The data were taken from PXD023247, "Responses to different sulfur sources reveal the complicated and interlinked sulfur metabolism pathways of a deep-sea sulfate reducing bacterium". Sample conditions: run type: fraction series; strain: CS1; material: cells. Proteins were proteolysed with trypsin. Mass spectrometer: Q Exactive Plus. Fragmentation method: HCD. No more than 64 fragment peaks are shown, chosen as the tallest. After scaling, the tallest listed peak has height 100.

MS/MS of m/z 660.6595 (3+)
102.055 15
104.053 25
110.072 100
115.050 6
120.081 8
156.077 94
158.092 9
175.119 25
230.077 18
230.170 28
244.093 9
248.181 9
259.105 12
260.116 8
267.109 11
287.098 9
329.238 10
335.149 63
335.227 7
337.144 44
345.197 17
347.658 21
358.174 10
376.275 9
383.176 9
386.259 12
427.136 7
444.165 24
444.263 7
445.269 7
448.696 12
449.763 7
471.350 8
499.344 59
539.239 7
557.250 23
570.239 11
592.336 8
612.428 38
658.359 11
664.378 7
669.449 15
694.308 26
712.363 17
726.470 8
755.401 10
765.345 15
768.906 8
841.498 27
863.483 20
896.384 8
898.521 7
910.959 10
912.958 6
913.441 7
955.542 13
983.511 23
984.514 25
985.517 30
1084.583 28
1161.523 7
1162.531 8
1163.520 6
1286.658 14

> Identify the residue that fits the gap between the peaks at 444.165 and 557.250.
That is a gap of 113.085, so it matches leucine or isoleucine (L/I) (residue mass 113.084).

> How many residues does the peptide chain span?
Length: 17 residues.

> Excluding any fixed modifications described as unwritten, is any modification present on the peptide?
Yes, the peptide is modified: a TMT 6/10/11-plex tag on the N-terminus and carbamidomethylation on C15.

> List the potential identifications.
(tmt)-VGLLGGDGGEMAHLC(cam)QH (near certain, 99%)

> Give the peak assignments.
110.072 = imm(H), 156.077 = y1, 499.344 = b3, 612.428 = b4, 230.170 = whole tag, 1084.583 = b10, 841.498 = b7, 694.308 = y5, 104.053 = imm(M), 444.165 = y3, 557.250 = y4, 347.658 = y5^2, 230.077 = internal GGD, 712.363 = b13^2, 765.345 = y6, 669.449 = b5, 102.055 = imm(E), 1286.658 = b12, 955.542 = b9, 448.696 = y7^2, 386.259 = b2, 570.239 = y10^2, 267.109 = y2-NH3, 329.238 = b1, 383.176 = y6^2, 244.093 = internal GGE, 287.098 = internal GGDG, 768.906 = b14^2, 726.470 = b6, 471.350 = a3, 896.384 = y7, 539.239 = y4-H2O, 898.521 = b8, 427.136 = y3-NH3, 115.050 = internal GG, 912.958 = b16^2

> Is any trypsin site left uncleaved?
No site was missed.